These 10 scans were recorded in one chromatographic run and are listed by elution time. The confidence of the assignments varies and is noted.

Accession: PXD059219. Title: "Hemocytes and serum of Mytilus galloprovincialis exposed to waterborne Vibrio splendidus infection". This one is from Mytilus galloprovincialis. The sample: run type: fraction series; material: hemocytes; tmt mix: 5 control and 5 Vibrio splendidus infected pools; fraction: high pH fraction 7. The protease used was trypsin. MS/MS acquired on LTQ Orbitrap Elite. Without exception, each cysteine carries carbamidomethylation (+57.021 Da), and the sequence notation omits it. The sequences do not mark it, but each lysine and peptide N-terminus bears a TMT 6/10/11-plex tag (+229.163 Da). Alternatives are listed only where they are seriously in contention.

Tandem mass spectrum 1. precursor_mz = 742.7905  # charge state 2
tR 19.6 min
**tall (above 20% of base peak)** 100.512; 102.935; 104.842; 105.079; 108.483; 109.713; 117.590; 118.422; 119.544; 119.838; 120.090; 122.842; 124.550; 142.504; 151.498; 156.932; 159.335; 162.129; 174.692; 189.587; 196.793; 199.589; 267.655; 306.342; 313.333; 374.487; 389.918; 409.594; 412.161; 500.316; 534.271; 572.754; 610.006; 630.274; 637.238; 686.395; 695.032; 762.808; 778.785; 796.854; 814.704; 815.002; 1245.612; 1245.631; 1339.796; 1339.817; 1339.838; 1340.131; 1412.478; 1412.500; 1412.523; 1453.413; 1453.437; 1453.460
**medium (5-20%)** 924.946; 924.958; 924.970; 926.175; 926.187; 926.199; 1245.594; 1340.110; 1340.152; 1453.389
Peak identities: none
First choice: unknown

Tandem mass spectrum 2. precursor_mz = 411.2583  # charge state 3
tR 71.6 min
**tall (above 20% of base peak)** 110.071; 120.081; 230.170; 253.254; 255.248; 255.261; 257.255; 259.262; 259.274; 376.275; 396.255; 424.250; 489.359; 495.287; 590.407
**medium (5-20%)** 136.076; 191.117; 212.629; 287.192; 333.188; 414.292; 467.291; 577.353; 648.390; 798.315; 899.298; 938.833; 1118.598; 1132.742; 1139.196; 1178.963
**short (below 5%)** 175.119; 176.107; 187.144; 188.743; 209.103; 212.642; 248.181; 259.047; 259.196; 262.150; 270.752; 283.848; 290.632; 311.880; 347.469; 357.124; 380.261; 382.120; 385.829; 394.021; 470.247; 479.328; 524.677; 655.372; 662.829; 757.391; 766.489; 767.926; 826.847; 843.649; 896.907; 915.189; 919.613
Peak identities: 110.071 imm(H); 120.081 imm(F); 209.103 internal HA; 212.629 b2 2+; 230.170 intact tag; 259.196 a1; 287.192 b1; 376.275 y1; 396.255 a2; 424.250 b2; 467.291 a3; 489.359 y2; 495.287 b3; 590.407 y3
First choice: GHAFTLK
Estimated confidence: 0.70
Next best: other (confidence 0.30)

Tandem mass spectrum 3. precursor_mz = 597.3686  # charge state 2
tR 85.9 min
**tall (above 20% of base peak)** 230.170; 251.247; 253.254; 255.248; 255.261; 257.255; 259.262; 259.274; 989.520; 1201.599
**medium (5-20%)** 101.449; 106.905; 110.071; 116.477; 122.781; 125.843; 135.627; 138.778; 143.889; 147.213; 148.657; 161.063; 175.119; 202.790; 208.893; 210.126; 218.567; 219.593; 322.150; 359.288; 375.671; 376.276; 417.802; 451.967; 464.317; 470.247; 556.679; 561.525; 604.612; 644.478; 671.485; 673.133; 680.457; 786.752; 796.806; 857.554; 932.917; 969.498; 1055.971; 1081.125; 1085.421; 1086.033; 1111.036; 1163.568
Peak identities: none
First choice: unidentified

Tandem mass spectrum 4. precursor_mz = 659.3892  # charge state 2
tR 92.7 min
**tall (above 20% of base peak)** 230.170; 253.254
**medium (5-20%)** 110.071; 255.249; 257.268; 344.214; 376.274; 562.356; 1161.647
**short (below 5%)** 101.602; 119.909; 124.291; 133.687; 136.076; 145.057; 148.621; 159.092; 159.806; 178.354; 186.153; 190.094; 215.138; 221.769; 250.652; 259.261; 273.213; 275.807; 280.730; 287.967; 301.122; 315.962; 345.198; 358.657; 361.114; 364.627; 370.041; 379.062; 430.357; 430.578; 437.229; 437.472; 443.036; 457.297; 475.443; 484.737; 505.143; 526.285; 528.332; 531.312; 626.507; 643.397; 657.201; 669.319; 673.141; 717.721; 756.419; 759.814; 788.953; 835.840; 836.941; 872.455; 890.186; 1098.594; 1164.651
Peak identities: 159.092 imm(W); 230.170 intact tag; 344.214 b1; 376.274 y1; 457.297 b2; 528.332 b3; 562.356 y2; 756.419 b6
First choice: NIAGGNWK
Estimated confidence: 0.40
Next best: other (confidence 0.60)

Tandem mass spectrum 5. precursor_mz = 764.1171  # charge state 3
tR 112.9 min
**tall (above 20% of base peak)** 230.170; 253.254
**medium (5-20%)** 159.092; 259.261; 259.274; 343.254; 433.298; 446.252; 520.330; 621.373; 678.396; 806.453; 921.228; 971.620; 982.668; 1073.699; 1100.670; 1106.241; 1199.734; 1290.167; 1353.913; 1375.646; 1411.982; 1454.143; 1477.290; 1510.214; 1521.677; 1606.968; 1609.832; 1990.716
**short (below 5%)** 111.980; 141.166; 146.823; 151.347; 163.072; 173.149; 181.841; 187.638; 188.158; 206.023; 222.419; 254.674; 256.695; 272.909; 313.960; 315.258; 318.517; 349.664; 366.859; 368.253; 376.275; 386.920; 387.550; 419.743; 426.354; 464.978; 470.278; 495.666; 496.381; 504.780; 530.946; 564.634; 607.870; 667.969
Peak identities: 159.092 imm(W); 230.170 intact tag; 315.258 a1; 343.254 b1; 376.275 y1; 433.298 y2; 520.330 y3; 621.373 y4; 678.396 y5; 806.453 y6; 971.620 b5; 1100.670 b6; 1199.734 b7
First choice: LVKGDEVWVQGTSGK
Estimated confidence: 0.99

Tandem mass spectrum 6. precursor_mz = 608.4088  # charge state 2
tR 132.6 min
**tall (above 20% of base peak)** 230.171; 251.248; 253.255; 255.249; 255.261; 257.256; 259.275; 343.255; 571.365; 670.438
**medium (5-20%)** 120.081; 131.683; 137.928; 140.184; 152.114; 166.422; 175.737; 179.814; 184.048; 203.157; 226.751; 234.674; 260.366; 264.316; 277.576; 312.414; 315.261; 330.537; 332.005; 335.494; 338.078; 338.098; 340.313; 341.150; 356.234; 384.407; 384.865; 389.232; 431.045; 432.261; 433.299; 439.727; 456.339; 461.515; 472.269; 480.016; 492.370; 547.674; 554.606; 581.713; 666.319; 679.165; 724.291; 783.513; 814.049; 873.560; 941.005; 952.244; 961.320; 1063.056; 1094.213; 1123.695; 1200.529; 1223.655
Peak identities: none
First choice: unknown

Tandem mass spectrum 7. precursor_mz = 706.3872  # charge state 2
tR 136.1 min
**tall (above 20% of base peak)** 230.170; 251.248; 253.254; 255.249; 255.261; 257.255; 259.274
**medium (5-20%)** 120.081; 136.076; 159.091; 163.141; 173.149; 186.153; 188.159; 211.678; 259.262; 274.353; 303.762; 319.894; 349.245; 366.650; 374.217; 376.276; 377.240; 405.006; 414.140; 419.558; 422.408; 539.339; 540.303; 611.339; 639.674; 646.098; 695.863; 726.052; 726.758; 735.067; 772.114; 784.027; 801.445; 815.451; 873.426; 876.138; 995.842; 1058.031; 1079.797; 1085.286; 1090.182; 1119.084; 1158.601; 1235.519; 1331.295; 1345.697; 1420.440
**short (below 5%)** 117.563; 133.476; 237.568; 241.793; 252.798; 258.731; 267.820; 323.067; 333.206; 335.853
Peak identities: 120.081 imm(F); 136.076 imm(Y); 230.170 intact tag; 349.245 a1; 376.276 y1; 377.240 b1; 539.339 y2; 540.303 b2; 611.339 b3; 801.445 y4; 873.426 b5
First choice: FYAFDYK
Estimated confidence: 0.55
Next best: other (confidence 0.45)

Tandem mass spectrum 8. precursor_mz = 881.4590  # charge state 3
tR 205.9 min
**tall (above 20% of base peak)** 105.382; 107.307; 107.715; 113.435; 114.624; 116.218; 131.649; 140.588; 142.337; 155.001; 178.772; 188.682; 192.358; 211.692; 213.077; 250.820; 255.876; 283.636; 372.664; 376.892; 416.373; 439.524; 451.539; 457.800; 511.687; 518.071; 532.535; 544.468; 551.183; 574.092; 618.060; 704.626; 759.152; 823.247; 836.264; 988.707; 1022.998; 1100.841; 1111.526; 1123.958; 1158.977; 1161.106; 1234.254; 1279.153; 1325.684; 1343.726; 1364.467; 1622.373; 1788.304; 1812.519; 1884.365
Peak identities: none
First choice: no confident match

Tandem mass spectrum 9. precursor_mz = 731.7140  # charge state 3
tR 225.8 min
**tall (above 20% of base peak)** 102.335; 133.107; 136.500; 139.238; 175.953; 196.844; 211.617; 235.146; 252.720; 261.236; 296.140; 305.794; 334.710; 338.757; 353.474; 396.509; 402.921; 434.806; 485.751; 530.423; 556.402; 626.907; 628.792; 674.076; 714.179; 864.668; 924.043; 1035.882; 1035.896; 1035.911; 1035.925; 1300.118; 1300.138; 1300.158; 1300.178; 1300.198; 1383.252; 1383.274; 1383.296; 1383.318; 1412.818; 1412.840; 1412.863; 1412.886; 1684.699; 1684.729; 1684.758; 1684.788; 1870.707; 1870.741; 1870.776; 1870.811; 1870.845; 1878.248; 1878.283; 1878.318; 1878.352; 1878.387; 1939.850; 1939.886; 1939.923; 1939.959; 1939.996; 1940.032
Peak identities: none
First choice: unidentified

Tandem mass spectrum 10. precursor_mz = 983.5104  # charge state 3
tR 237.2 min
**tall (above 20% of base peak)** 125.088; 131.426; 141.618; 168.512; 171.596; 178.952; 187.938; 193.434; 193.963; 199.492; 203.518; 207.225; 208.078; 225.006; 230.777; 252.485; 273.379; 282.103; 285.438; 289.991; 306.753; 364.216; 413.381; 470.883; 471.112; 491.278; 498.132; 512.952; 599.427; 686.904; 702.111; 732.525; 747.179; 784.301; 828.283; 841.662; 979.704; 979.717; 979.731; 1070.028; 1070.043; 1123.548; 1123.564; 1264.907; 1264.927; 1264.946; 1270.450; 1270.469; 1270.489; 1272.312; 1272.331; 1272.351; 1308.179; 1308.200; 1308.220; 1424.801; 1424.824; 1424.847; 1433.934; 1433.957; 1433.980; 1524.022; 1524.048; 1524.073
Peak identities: none
First choice: none found